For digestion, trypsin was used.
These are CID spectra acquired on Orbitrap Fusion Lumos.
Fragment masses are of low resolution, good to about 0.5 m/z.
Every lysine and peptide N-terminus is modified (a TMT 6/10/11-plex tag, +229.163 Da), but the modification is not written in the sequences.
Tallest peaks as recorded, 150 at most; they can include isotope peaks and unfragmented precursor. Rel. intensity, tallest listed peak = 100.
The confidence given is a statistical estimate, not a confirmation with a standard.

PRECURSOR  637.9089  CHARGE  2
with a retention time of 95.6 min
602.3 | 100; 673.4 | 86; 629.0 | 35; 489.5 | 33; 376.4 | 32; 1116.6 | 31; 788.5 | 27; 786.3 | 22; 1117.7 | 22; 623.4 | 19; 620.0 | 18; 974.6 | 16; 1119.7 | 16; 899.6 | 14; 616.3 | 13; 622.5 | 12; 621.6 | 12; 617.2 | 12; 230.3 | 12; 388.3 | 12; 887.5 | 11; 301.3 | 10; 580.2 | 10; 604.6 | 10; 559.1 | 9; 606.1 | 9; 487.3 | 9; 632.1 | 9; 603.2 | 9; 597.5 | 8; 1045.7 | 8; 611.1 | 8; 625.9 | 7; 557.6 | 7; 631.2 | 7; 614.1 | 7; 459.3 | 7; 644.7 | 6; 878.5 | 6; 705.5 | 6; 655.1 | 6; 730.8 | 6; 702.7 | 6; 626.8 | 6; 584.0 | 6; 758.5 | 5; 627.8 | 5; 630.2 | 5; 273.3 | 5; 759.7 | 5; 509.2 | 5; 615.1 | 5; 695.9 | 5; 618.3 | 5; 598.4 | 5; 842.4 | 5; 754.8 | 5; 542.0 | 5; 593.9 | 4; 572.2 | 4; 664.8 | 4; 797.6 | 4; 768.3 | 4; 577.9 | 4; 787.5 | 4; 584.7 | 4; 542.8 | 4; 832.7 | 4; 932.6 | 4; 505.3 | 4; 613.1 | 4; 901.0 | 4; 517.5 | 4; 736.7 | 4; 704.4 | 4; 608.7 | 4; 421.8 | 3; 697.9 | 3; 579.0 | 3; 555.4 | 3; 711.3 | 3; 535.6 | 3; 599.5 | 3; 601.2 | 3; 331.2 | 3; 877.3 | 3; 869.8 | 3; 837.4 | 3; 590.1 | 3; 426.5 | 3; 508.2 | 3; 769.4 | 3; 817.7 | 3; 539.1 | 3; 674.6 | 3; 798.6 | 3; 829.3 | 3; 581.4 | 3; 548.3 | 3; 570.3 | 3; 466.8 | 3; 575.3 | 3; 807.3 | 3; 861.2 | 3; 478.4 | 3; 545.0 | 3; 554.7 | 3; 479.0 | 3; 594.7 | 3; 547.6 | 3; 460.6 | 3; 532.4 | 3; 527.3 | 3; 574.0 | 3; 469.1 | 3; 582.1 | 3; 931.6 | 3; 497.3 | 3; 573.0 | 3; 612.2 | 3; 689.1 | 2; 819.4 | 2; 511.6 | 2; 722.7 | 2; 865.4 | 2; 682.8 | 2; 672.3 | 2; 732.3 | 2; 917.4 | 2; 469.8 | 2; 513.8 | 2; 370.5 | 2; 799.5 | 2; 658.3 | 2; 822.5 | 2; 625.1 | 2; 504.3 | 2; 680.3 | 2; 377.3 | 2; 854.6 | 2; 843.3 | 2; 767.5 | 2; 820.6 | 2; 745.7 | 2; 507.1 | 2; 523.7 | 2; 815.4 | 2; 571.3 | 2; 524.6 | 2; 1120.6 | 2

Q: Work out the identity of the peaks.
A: {"376.4": "y1 +K", "489.5": "y2 +L", "673.4": "y4 +AI", "788.5": "y5 +D", "887.5": "y6 +V", "974.6": "y7 +S", "301.3": "b1 +A", "388.3": "b2 +S", "487.3": "b3 +V", "786.3": "b6 +DAI", "899.6": "b7 +L", "459.3": "a3", "602.3": "b4 or y3", "629.0": "precursor-H2O 2+", "377.3": "y1 isotope", "674.6": "y4 isotope", "787.5": "b6 isotope"}

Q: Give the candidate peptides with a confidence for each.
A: ASVDAILK
Match confidence: 99%
Runners-up: none in contention

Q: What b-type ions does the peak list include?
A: b1, b2, b3, b6 and b7.